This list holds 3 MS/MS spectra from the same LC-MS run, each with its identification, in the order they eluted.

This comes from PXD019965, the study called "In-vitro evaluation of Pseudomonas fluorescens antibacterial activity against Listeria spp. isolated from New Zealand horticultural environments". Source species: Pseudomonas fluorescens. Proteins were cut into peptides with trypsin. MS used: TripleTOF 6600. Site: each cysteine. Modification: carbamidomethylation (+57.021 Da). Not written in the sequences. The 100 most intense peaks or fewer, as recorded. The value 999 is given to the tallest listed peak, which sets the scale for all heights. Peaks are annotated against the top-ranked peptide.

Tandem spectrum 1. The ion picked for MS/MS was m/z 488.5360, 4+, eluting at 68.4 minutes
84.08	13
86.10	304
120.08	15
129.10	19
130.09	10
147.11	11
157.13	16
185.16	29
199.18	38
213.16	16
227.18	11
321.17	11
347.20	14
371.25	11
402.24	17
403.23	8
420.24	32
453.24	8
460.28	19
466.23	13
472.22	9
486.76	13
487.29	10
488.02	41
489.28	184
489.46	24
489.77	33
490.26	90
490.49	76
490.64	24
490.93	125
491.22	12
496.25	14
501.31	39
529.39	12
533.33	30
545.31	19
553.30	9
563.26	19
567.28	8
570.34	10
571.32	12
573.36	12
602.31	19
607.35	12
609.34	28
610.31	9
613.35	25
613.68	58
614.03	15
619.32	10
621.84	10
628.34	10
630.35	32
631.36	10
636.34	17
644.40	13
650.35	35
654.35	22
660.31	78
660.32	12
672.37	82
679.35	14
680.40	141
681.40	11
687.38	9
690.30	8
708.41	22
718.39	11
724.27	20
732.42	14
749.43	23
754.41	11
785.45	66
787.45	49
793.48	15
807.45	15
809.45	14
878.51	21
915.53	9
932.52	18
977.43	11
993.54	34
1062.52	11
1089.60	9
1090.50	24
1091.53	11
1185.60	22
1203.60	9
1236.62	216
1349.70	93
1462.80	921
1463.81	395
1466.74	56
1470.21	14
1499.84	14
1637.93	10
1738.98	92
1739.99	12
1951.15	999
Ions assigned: 86.10 is imm L/I | 130.09 is y1-NH3 | 147.11 is y1 | 185.16 is a2 | 213.16 is b2 | 545.31 is y10^2+ | 573.36 is y5 | 613.35 is y17^3+ | 619.32 is b6-NH3 | 636.34 is b6 | 732.42 is b7-NH3 | 749.43 is b7 | 754.41 is b14^2+ | 787.45 is y7 | 915.53 is y8 | 932.52 is b9-NH3 | 1089.60 is y10 | 1637.93 is y15 | 1738.98 is y16 | 1739.99 is y16 13C
Suggested sequence: IVTHQGLLSSKDVELAIK
P(correct): 90%
PTMs: none
Calculated monoisotopic mass: 1950.1150 Da
Precursor error: -0.0 ppm
Matched intensity: 13%
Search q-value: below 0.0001
Protein's organism: Pseudomonas fluorescens
Another precursor seems to contribute: LLDQDAYDRLIK (3+, m/z 488.27): 529.39 is y4 | 878.51 is y7 | 993.54 is y8 | 1203.60 is b10 | 1236.62 is y10 | 1349.70 is y11

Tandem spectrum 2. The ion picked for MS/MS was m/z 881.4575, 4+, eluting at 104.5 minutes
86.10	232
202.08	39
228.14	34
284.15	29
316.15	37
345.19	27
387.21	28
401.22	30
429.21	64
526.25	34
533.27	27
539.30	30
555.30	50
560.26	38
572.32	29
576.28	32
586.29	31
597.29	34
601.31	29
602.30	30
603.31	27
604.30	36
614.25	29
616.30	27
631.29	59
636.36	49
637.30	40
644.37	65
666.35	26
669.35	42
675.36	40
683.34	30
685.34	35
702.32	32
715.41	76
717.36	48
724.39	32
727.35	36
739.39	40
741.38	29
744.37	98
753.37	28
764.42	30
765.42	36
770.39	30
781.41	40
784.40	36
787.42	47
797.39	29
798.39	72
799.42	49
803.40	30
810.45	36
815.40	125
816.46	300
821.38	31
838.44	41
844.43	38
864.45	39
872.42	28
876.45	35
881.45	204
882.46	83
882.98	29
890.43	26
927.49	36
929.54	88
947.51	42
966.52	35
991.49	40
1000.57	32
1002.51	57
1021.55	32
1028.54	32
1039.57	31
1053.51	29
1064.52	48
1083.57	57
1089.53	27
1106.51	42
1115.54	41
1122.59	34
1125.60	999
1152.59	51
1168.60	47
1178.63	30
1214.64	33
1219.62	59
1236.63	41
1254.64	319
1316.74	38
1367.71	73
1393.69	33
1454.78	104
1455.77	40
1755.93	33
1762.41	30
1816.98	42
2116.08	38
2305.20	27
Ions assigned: 86.10 is imm L/I | 202.08 is b2 | 401.22 is a4 | 429.21 is b4 | 560.26 is b5 | 614.25 is b6-NH3 | 631.29 is b6 | 636.36 is y5 | 675.36 is y11-H2O^2+ | 717.36 is PTYQNL internal | 727.35 is b7-NH3 | 744.37 is b7 | 764.42 is y6 | 797.39 is b8-H2O | 798.39 is b8-NH3 | 815.40 is b8 | 876.45 is y15-NH3^2+ | 881.45 is precursor^4+ | 927.49 is y7 | 1028.54 is y8 | 1125.60 is y9 | 1236.63 is y10-H2O | 1254.64 is y10 | 1367.71 is y11 | 1454.78 is y12 | 1455.77 is y12 13C
Suggested sequence: NSNIMAIAPTATIANITGVSQSIEPTYQNLYVK
P(correct): 90%
PTMs: none
Calculated monoisotopic mass: 3521.8076 Da
Precursor error: -1.9 ppm
Matched intensity: 49%
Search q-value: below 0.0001

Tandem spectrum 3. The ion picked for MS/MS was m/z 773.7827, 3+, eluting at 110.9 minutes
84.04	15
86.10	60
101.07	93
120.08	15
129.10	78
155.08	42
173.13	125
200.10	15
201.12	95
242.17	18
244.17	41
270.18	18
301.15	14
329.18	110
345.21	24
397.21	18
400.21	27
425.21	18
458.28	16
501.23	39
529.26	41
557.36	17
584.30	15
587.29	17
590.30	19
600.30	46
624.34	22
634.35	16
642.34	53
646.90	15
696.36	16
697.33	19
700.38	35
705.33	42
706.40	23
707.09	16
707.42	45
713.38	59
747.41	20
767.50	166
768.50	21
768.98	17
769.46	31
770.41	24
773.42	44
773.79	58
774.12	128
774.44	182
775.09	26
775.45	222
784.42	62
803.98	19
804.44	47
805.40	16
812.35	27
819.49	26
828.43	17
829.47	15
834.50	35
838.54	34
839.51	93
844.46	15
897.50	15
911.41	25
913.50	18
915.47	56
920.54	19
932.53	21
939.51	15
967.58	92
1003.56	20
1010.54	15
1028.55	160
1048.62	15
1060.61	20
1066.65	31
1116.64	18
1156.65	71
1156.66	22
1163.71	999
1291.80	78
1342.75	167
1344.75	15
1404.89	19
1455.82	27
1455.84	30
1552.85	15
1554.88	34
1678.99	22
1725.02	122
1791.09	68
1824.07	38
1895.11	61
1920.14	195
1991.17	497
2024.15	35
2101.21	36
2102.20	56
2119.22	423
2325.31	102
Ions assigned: 84.04 is imm E-H2O | 86.10 is imm L/I | 101.07 is imm Q | 173.13 is a2 | 200.10 is QA internal | 201.12 is b2 | 244.17 is y2 | 270.18 is y5-H2O^2+ | 329.18 is b3 | 345.21 is y3 | 400.21 is b4 | 529.26 is b5 | 557.36 is y5 | 624.34 is b6-H2O | 642.34 is b6 | 696.36 is b7-NH3 | 713.38 is b7 | 767.50 is y7 | 773.79 is precursor^3+ | 774.12 is precursor^3+ 13C | 784.42 is b8 | 803.98 is y15^2+ | 838.54 is y8 | 839.51 is y16^2+ | 915.47 is b9 | 967.58 is y9 | 1010.54 is b10-H2O | 1028.55 is b10 | 1048.62 is y10-H2O | 1066.65 is y10 | 1116.64 is y21^2+ | 1156.65 is b11 | 1163.71 is y11 | 1291.80 is y12 | 1404.89 is y13 | 1552.85 is b15 | 1791.09 is y17 | 1920.14 is y18 | 1991.17 is y19 | 2101.21 is y20-H2O | 2102.20 is y20-NH3 | 2119.22 is y20
Suggested sequence: SLQAELAAMLKPVEAPLVITPK
P(correct): 99%
PTMs: none
Calculated monoisotopic mass: 2318.3283 Da
Precursor error: -0.9 ppm
Matched intensity: 66%
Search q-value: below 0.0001
Protein's organism: Pseudomonas fluorescens